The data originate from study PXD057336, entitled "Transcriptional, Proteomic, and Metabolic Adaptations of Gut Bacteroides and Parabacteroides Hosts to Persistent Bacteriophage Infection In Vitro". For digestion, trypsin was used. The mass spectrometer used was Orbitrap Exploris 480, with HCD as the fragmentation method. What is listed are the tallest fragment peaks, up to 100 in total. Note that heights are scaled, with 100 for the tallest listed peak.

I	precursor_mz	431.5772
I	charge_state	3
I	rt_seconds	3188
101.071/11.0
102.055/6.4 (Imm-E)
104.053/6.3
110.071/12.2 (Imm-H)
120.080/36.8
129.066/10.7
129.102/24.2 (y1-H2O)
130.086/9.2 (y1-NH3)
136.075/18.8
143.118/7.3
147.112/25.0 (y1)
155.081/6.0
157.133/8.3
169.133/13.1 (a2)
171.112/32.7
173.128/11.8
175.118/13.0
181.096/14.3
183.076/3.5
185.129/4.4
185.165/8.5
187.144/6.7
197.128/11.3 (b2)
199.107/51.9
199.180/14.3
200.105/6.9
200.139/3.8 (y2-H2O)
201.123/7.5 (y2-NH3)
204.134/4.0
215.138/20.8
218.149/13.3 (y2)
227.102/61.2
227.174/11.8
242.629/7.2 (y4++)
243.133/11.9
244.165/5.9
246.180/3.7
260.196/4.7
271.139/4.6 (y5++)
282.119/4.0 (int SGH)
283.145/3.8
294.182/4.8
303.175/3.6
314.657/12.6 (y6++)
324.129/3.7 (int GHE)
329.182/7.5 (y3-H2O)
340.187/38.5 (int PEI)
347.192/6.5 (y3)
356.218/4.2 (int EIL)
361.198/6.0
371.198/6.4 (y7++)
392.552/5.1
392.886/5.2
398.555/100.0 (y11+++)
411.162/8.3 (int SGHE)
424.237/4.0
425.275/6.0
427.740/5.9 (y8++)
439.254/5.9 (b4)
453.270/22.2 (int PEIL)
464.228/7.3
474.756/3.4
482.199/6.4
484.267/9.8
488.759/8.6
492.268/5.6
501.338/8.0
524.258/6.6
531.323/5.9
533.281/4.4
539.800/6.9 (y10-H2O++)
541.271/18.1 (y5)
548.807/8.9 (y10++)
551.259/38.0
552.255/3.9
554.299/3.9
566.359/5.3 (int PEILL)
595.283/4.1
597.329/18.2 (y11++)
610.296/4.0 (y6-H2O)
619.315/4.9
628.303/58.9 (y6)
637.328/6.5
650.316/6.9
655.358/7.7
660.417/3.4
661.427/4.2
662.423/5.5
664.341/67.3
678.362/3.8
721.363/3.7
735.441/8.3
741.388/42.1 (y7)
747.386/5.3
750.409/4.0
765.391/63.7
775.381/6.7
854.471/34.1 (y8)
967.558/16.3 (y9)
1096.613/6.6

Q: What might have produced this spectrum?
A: VPEILLSGHEAK (prob. 99%)